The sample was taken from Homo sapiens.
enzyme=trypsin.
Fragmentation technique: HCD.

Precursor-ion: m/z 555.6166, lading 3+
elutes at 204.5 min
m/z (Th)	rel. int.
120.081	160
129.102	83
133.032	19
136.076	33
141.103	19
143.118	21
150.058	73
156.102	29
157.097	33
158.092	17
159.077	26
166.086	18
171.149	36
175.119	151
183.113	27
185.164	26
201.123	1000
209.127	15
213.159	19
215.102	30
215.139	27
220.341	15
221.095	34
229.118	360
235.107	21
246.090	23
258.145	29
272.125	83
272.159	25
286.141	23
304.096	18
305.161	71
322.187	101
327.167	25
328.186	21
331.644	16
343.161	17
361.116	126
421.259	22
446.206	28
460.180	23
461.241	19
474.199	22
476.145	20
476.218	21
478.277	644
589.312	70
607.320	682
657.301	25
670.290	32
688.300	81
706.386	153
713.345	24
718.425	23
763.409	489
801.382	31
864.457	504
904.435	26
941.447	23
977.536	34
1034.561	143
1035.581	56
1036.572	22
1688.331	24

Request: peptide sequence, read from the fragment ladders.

The 3+ precursor ion, m/z 555.6166, has neutral mass 1663.828 Da.

y series, read from the C-terminus, starting from water plus a proton (19.018):
y1 175.119: +156.101 = R
y2 322.187: +147.068 = F
y3 421.259: +99.072 = V
y4 478.277: +57.018 = G
y5 607.320: +129.043 = E
y6 706.386: +99.066 = V
y7 763.409: +57.023 = G
y8 864.457: +101.048 = T
y9 977.536: +113.079 = L/I
y10 1034.561: +57.025 = G
Between the last y ion and the whole peptide (MH+): 630.27 = an unread stretch

b ladder from the N-terminus, baseline proton = 1.007:
b2 229.118: +228.111 = possibly D + L/I, or E + V, or M + P (order not shown)
b3 328.186: +99.068 = V
b? 688.300: +360.114 = an unread stretch
b? 801.382: +113.082 = L/I

Between the cleavages of b 328.186 and y 1034.561, by the precursor mass: 303.10 = an unread stretch

These singly charged ions give only part of the sequence: {228.111}V{303.10}GLTGVEGVFR. L is written for L/I.

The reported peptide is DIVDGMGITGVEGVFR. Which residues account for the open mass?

228.111 = DI (calculated 228.111)
303.10 = DGM (calculated 303.089)
Its calculated mass is 1663.824 Da, and the precursor gives 1663.828.

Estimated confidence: 0.99
Identified fragments:
a2: 201.123
y5: 607.320
y4: 478.277
y8: 864.457
y7: 763.409
b2: 229.118
imm(F): 120.081
y6: 706.386
y1: 175.119
y10: 1034.561
int DGMG: 361.116
y2: 322.187
int GV-CO: 129.102
int VDG: 272.125
b7: 688.300
y2-NH3: 305.161
y5-H2O: 589.312
y9: 977.536
int GV: 157.097
b7-H2O: 670.290
b8: 801.382
int VD: 215.102
int TGV: 258.145
int IT: 215.139
int TG: 159.077
int IV-CO: 185.164
int GIT: 272.159
b10-H2O: 941.447
int GMG: 246.090
int GVE: 286.141
y3: 421.259
b3: 328.186
int IV: 213.159
int DGM: 304.096
int GVEG: 343.161
y1-NH3: 158.092